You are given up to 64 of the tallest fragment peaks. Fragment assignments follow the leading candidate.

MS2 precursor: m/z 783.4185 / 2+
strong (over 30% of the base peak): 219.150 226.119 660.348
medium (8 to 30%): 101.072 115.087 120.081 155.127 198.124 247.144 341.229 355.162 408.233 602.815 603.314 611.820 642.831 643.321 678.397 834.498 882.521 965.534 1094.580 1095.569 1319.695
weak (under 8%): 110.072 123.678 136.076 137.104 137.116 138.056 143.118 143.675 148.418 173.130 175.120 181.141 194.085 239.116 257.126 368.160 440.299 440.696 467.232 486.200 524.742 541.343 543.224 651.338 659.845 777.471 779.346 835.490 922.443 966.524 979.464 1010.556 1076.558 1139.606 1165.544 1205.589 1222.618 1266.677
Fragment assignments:
660.348	y12++
226.119	internal PQ
219.150	a2
1094.580	y10
355.162	internal PQE
120.081	imm F
1319.695	y12
834.498	y8
603.314	y11-NH3++
965.534	y9
198.124	internal PQ-CO
341.229	y3
678.397	y6
155.127	y1
602.815	y11-H2O++
611.820	y11++
101.072	imm Q
247.144	b2
541.343	y5
651.338	y12-H2O++
1222.618	y11
137.116	y1-H2O
1076.558	y10-H2O
486.200	internal PQEM
110.072	imm H
777.471	y7
239.116	internal HT
543.224	internal PQEMG
440.299	y4
Top candidate: FVPQEMGVHTVSVK(+8)
Est. probability: 99%
Calculated mass: 1564.8163 Da; Intensity explained: 72%; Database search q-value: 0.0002; From protein: Filamin-B (FLNB, O75369); Position in protein: 2157-2170; Species: Homo sapiens; Neutral mass: 1564.822 Da; Residues whose order the peaks leave open: F1-V2, S12-V13

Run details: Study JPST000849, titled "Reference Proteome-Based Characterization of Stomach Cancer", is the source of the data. Source organism: Homo sapiens. Quantitative proteomic characterization of stomach (gastric) cancer cell lines using a SILAC-labelled reference proteome as an internal standard. Several gastric cancer cell lines (SNU-1, SNU-5, SNU-16, MKN-45, MKN-74) were analysed with replicates and peptide fractionation. Sample conditions: strain: SNU-16; material: cells; health: stomach cancer; fraction: fraction 6. Proteolysis was carried out with trypsin. How were the spectra acquired? On Q Exactive, using HCD.